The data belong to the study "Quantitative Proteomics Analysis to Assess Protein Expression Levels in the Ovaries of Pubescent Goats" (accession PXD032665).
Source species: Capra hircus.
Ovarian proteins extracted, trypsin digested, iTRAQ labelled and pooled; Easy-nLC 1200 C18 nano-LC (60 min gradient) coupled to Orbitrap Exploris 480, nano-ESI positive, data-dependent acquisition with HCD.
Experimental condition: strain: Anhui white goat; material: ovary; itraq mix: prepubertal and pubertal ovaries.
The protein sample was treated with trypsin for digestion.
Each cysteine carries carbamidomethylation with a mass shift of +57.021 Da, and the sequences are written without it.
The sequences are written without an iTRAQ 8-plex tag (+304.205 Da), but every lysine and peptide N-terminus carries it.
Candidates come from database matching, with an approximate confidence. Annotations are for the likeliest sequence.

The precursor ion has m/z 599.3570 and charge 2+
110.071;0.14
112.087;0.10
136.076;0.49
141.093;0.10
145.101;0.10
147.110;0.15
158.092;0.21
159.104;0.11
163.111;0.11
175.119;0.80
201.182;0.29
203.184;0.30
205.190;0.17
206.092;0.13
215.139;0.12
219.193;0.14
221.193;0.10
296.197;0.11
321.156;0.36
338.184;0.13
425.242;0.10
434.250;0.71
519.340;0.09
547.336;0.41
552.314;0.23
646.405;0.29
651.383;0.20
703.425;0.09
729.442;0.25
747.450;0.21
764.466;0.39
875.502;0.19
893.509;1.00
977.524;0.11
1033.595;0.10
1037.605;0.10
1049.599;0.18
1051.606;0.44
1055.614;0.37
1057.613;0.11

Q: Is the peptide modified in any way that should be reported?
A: No modifications to list.

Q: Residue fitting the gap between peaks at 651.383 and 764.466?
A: That is a gap of 113.083, so it matches leucine or isoleucine (L/I) (residue mass 113.084).

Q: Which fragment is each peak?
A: R-NH3 immonium at 112.087; Y immonium at 136.076; y1-NH3 at 158.092; y1 at 175.119; internal-TL at 215.139; y2-NH3 at 321.156; y2 at 338.184; b1 at 434.250; a2 at 519.340; b2 at 547.336; y4 at 552.314; b3 at 646.405; y5 at 651.383; b4-H2O at 729.442; b4 at 747.450; y6 at 764.466

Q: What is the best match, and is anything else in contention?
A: {"ELVTLYR": 0.99}

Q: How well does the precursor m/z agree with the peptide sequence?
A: The m/z calculates to 599.3609, so the error is -6.4 ppm.

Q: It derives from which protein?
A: Pleckstrin homology domain containing O2 (PLEKHO2, A0A452G3W5), residues 489 to 495; number of other genes with the same peptide: 2.

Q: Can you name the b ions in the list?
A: b1, b2, b3 and b4.